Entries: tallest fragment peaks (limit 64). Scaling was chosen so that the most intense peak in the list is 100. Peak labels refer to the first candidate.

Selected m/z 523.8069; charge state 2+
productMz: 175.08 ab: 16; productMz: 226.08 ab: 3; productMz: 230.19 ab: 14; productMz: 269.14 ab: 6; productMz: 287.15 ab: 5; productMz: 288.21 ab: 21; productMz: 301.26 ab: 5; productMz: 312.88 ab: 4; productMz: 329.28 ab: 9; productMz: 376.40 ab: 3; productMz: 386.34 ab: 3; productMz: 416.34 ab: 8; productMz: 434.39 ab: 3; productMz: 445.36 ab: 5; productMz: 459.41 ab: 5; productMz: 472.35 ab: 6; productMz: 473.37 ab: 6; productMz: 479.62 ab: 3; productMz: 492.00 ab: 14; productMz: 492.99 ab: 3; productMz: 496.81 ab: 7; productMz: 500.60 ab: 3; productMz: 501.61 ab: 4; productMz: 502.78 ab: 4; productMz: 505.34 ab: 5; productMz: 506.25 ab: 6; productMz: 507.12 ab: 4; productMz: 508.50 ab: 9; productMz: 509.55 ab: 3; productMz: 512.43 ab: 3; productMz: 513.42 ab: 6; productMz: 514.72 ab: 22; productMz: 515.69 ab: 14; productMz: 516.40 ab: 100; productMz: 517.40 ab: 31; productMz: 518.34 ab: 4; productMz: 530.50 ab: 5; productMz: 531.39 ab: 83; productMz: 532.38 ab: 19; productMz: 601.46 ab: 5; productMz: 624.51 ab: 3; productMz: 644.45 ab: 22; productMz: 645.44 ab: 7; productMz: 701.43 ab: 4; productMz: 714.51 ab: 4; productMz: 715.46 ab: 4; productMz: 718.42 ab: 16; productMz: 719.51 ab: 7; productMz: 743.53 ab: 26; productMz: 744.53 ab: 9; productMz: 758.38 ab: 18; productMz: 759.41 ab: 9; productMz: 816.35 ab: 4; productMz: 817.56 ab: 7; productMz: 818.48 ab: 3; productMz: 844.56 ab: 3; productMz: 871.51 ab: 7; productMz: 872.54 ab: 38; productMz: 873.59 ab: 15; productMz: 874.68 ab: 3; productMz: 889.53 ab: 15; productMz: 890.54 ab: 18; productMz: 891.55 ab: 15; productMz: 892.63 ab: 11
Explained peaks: {"y4": 516.40, "b3": 531.39, "b6": 872.54, "y4 iso1": 517.40, "b5": 743.53, "b4": 644.45, "precursor-18^2": 514.72, "b3 iso1": 532.38, "y6": 718.42, "y1": 175.08, "b6 iso1": 873.59, "b5 iso1": 744.53, "b1": 329.28, "b2": 416.34, "y6 iso1": 719.51, "b4 iso1": 645.44, "b3-18": 513.42, "y2-17": 287.15, "a1": 301.26, "y6-17": 701.43, "y3-17": 386.34, "a6": 844.56}
Interpretation: [TMT6plex]-VSDLVER - confident, 99%
Elemental formula: C42[13C]4H80N11[15N]O15
Bonds covered: 6 of 6
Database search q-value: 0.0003
Source protein: Diaminopimelate decarboxylase (lysA, Q31RM5)
Taxon: Synechococcus elongatus

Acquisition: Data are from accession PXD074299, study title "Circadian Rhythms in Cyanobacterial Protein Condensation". organism=Synechococcus elongatus PCC 7942 = FACHB-805. Conditions of this sample: strain: PCC 7942; time: dawn; extract: insoluble pellet fraction. Digestion protease: trypsin. Recorded with CID fragmentation (instrument: Orbitrap Fusion Lumos). Fragment masses are of low resolution, good to about 0.5 m/z.